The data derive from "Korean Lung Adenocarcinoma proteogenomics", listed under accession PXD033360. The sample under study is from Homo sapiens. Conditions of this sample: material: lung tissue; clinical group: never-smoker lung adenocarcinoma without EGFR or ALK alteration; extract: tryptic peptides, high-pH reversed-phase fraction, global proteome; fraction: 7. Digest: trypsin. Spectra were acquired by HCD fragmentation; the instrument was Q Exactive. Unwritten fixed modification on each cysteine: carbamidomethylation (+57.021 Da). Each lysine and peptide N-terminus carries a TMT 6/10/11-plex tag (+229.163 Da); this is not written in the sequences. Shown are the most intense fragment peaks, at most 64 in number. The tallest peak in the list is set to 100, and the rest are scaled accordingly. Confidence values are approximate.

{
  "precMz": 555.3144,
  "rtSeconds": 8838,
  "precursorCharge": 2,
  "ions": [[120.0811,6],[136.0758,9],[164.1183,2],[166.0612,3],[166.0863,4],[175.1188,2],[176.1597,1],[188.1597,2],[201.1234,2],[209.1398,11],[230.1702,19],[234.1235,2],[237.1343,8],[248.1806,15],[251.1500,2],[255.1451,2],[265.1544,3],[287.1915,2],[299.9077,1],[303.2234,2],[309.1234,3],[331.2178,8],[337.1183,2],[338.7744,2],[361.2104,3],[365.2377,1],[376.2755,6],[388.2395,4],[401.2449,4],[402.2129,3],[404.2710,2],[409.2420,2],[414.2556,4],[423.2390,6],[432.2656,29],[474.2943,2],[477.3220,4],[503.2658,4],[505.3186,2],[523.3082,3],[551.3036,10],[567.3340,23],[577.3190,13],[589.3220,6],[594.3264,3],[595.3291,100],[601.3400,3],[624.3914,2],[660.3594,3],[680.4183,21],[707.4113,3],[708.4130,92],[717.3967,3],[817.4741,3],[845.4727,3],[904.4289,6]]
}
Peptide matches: {"TTYIHVF": "98%"}
Precursor mass error: +2.0 ppm
Organism: Homo sapiens
Order taken from the database: none
Assigned peaks:
mz,ion
120.0811,immonium F
136.0758,immonium Y
166.0863,y1
209.1398,internal-HV-CO
230.1702,cleaved tag
237.1343,internal-HV
251.1500,internal-IH
265.1544,y2
303.2234,a1
331.2178,b1
402.2129,y3
404.2710,a2
414.2556,b2-H2O
423.2390,b5²⁺
432.2656,b2
567.3340,a3
577.3190,b3-H2O
595.3291,b3
680.4183,a4
708.4130,b4
817.4741,a5
845.4727,b5
Likely also present: MLDAEDIVGTARPDEK, 4+, precursor 555.30. Ions: y1 376.2755, b2 474.2943, y2 505.3186, b3 589.3220, b4 660.3594, y4 717.3967, b6 904.4289